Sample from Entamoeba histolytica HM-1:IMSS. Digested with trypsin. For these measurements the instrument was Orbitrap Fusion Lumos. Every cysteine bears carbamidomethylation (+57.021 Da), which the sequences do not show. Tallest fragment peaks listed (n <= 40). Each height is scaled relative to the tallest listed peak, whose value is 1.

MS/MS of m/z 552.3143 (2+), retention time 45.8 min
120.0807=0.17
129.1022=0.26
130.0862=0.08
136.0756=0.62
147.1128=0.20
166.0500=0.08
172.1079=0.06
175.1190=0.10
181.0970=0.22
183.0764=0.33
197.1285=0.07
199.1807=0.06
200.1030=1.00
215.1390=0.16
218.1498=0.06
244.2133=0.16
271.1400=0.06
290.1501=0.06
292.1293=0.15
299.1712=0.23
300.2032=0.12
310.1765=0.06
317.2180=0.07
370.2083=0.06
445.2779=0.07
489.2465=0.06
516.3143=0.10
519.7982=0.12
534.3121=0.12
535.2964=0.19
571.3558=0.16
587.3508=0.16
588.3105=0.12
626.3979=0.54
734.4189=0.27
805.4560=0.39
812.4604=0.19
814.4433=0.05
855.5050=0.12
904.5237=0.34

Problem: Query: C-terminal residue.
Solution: That is lysine (K).

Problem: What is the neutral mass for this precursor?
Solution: 1102.614 Da, which is the difference m/z − 1.00728 multiplied by 2.

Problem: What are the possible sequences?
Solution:
  AQVAFAAQVAK, very high, 99%

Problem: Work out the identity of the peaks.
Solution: 120.0807 -> imm. F, 129.1022 -> y1-H2O+, 130.0862 -> y1-NH3+, 147.1128 -> y1+, 172.1079 -> a2+, 183.0764 -> b2-NH3+, 200.1030 -> b2+, 218.1498 -> y2+, 271.1400 -> internal AAQ, 290.1501 -> internal AFA, 299.1712 -> b3+, 317.2180 -> y3+, 370.2083 -> b4+, 445.2779 -> y4+, 516.3143 -> y5+, 587.3508 -> y6+, 588.3105 -> b6+, 734.4189 -> y7+, 805.4560 -> y8+, 904.5237 -> y9+

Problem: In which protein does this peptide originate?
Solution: 60S ribosomal protein L13, putative (EHI_187150, C4LVT2), residues 199 to 209 (shared; other genes: 1).

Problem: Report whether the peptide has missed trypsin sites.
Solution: None.

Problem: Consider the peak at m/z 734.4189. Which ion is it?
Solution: The ion y7+ accounts for m/z 734.4189: the last 7 residues (FAAQVAK), charge 1+.